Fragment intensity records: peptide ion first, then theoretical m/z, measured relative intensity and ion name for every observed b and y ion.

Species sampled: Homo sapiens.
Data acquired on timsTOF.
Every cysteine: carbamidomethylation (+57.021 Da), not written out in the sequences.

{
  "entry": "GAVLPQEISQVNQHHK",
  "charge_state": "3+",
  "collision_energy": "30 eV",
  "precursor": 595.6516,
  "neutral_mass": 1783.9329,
  "ms2": [[284.172, 60, "y2"], [332.170, 26, "y5++"], [421.231, 42, "y3"], [549.289, 43, "y4"], [610.313, 61, "y10++"], [663.332, 36, "y5"], [674.342, 100, "y11++"], [722.868, 66, "y12++"], [762.401, 47, "y6"], [779.410, 86, "y13++"], [828.944, 61, "y14++"], [890.459, 66, "y7"], [977.491, 27, "y8"], [1090.575, 43, "y9"], [1219.618, 28, "y10"]]
}

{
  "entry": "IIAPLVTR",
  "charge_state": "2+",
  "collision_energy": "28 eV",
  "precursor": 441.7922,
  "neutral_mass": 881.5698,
  "ms2": [[276.167, 62, "y2"], [298.213, 32, "b3"], [375.235, 44, "y3"], [488.319, 33, "y4"], [585.372, 100, "y5"], [656.409, 85, "y6"], [769.493, 80, "y7"]]
}

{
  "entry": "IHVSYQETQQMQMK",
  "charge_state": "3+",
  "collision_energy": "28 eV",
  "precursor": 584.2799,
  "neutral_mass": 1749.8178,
  "ms2": [[350.219, 62, "b3"], [364.690, 100, "b6++"], [406.212, 55, "y3"], [437.251, 43, "b4"], [537.252, 81, "y4"], [600.314, 88, "b5"], [665.311, 61, "y5"], [673.314, 56, "b11++"], [728.373, 69, "b6"], [737.343, 64, "b12++"], [793.370, 89, "y6"], [857.415, 35, "b7"], [894.417, 62, "y7"], [958.463, 6, "b8"], [1214.580, 21, "b10"]]
}

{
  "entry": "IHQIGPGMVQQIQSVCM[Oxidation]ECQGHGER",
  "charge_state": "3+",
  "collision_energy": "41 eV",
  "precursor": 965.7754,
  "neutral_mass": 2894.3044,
  "ms2": [[379.209, 37, "b3"], [498.242, 52, "y4"], [549.314, 58, "b5"], [651.853, 100, "b12++"], [1202.517, 37, "y21++"], [1323.088, 19, "y23++"], [1378.530, 23, "y11"]]
}

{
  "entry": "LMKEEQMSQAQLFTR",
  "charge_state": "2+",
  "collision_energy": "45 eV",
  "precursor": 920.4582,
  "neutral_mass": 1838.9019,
  "ms2": [[423.235, 100, "y3"], [502.269, 67, "b4"], [536.319, 85, "y4"], [631.312, 77, "b5"], [664.378, 40, "y5"], [735.415, 47, "y6"], [863.473, 25, "y7"], [950.505, 54, "y8"], [977.443, 30, "b8"], [1304.597, 59, "b11"], [1338.647, 31, "y11"]]
}

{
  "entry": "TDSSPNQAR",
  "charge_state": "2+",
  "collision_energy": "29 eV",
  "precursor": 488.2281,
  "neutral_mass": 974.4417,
  "ms2": [[217.082, 17, "b2"], [304.114, 11, "b3"], [374.215, 9, "y3"], [488.199, 14, "b5"], [488.258, 47, "y4"], [585.310, 100, "y5"], [672.342, 14, "y6"], [759.374, 100, "y7"], [874.401, 32, "y8"]]
}